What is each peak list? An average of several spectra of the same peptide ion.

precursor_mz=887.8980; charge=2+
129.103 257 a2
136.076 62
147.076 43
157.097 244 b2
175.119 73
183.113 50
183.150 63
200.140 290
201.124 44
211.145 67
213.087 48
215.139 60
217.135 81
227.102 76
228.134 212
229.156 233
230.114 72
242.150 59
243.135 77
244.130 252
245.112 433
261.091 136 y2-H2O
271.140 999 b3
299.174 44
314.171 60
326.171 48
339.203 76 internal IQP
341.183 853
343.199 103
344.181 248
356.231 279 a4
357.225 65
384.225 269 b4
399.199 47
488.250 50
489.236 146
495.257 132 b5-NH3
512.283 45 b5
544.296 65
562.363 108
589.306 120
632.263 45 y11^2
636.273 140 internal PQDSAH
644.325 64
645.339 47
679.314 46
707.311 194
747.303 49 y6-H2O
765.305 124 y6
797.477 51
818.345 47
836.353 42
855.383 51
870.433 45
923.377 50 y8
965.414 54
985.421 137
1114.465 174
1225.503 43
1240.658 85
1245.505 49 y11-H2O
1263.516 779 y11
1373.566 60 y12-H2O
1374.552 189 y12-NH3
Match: GVNIQPQDSAHAFMEM, 90%
Modifications: none
Chemical formula: C75H115N21O25S2
Calculated mass: 1773.7814 Da
Share of listed intensity explained: 42%
Cleavages seen: 6 of 15
Protein: Nicotinamidase (pncA, P21369)
Residues: 180-195
Protein's organism: Escherichia coli

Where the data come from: The sample derives from Escherichia coli. Fragmentation | HCD.